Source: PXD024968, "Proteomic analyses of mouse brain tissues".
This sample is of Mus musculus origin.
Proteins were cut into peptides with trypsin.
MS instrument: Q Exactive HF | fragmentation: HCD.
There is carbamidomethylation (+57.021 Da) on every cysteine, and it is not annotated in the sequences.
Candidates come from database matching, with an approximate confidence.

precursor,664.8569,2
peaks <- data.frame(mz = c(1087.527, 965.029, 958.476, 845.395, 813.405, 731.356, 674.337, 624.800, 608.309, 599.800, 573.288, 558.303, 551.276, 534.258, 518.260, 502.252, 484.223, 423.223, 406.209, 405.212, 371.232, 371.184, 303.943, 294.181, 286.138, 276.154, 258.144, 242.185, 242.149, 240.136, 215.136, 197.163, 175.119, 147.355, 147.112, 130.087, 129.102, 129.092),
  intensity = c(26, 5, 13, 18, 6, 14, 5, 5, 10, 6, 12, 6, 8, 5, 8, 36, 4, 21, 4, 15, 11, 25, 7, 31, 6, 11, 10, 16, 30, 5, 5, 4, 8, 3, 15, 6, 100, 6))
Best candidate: LKELNGTAPEEK (prob. 99%)
Mass error: +0.7 ppm | Explained intensity: 59% | Bonds covered: 10 of 11 | Stretches of unproven order: P9-E10
Ion assignments: y1-H2O+ 129.10 | y4+ 502.25 | y10+ 1087.53 | y8+ 845.40 | b2+ 242.19 | y1+ 147.11 | y7+ 731.36 | y9+ 958.48 | y5+ 573.29 | y2+ 276.15 | b3+ 371.23 | y11++ 608.31 | y2-H2O+ 258.14 | y11-NH3++ 599.80 | y1-NH3+ 130.09 | y6+ 674.34